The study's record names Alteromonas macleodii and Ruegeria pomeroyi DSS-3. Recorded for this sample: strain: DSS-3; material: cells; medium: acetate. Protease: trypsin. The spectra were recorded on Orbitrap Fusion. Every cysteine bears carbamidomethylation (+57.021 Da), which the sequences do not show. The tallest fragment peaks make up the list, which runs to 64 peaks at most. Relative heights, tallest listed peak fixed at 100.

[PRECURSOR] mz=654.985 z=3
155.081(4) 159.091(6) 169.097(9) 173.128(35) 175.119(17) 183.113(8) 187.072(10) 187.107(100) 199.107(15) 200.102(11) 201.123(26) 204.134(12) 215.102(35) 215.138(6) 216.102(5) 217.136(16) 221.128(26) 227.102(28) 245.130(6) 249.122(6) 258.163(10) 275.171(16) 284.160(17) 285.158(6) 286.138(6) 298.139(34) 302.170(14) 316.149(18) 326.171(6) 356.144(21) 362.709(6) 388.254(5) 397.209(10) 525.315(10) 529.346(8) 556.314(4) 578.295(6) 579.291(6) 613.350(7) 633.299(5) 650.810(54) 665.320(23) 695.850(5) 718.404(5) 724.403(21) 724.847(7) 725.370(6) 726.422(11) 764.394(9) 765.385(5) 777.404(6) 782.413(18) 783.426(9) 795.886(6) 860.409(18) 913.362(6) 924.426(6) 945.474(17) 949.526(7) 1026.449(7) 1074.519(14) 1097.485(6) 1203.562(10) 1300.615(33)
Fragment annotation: 187.107: a2, 650.810: y12^2+, 173.128: int VT-CO, 215.102: b2, 298.139: b3-H2O, 1300.615: y12, 227.102: int PE, 221.128: int TF-CO, 201.123: int VT, 356.144: int PEE, 316.149: b3, 782.413: y8, 284.160: int TVT-H2O, 945.474: y9, 275.171: y3, 199.107: int PE-CO, 302.170: int TVT, 1074.519: y10, 204.134: y2, 1203.562: y11, 525.315: y5, 397.209: b4-H2O, 183.113: int VT-H2O, 249.122: int TF, 245.130: int FP, 388.254: y4, 765.385: y8-NH3
Possible identities:
  DVTVTFPEEYGAEHLAGK | 99%
Matched intensity: 66% | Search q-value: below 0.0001 | Protein match: Trigger factor (tig, Q5LR43) | Taxon: Ruegeria pomeroyi | Measured neutral mass: 1961.933 Da | Order not fixed by the main ion series: D1-V2, V4-F6, G11-E13, G17-K18